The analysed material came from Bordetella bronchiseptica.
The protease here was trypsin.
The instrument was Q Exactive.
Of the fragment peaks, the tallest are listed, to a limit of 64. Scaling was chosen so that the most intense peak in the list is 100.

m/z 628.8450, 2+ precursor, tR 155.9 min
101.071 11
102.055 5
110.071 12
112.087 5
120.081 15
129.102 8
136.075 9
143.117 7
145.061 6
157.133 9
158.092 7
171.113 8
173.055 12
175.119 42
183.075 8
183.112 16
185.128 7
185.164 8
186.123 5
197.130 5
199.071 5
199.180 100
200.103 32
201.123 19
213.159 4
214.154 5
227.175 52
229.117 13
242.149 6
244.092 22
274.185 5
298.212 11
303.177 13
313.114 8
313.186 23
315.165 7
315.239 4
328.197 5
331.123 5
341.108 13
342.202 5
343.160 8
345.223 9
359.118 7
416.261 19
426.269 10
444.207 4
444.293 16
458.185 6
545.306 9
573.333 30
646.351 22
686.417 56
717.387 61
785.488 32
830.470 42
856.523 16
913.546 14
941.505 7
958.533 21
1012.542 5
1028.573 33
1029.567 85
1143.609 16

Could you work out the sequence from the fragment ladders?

Precursor m/z = 628.8450, charge = 2+, neutral mass = 1255.675 Da.

Take water plus a proton (19.018) as the start and read the y series from the C-terminus:
y1 175.119: +156.101 = R
y2 274.185: +99.066 = V
y3 345.223: +71.038 = A
y4 444.293: +99.070 = V
y5 573.333: +129.040 = E
y6 686.417: +113.084 = L/I
y7 785.488: +99.071 = V
y8 856.523: +71.035 = A
y9 913.546: +57.023 = G
y10 1028.573: +115.027 = tentatively D
y11 1143.609: +115.036 = D
From: last y ion; to: whole peptide (MH+); difference: 113.07 = L/I

Sequence with mass gaps: LD<115.027>GAVLEVAVR. Read L as L or I.

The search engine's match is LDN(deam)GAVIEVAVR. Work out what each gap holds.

N(deam) accounts for the 115.027 gap (calc. 115.027).
The peptide's calculated mass is 1255.677 Da.

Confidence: 0.99
Peak assignments: 102.055 -> imm. E; 112.087 -> imm. R-NH3; 158.092 -> y1-NH3; 175.119 -> y1; 201.123 -> a2; 229.117 -> b2; 244.092 -> int. N(deam)GA; 274.185 -> y2; 328.197 -> y3-NH3; 342.202 -> int. VIE; 343.160 -> int. N(deam)GAV; 345.223 -> y3; 359.118 -> int. DN(deam)GA; 444.293 -> y4; 573.333 -> y5; 686.417 -> y6; 785.488 -> y7; 856.523 -> y8; 913.546 -> y9; 1028.573 -> y10; 1143.609 -> y11